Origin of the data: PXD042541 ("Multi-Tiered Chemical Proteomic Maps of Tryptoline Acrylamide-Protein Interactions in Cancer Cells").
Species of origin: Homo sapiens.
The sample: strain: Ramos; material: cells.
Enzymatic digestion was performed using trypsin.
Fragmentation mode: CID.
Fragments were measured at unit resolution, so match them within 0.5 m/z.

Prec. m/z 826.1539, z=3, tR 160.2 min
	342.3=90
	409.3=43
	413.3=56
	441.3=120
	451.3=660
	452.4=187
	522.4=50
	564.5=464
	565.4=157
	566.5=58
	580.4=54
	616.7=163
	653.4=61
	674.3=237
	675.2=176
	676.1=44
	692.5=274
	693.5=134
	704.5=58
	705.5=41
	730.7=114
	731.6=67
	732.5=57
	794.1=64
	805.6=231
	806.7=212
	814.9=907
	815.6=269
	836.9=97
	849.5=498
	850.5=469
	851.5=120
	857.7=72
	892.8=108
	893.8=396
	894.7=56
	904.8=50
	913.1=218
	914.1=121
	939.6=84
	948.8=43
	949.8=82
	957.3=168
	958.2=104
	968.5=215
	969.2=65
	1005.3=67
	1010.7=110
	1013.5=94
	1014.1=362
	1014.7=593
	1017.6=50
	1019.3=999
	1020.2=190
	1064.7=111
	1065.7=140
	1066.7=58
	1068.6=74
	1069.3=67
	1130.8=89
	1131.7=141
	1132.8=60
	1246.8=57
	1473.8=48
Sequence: LIDVPDPVPALDLGQQLQLK(+304.21) (firm, 99%)
Calculated mass: 2475.4273 Da; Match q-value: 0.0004; Source protein: Homeobox protein cut-like 1 (CUX1, P39880); Position in protein: 85-104; Taxon: Homo sapiens; Measured neutral mass: 2475.440 Da; Residues the ladder does not order: L1-D3, P5-D6, P7-V8, P9-A10, D12-Q16
Identified fragments:
342.3: b3
413.3: a4
441.3: b4
451.3: y1
452.4: y1 M+1
564.5: y2
565.4: y2 M+1
653.4: b6
692.5: y3
693.5: y3 M+1
730.7: y10 2+
805.6: y4
814.9: y12 2+
836.9: b16 2+
849.5: b8
957.3: b18 2+
1013.5: b19 2+
1017.6: b10
1130.8: b11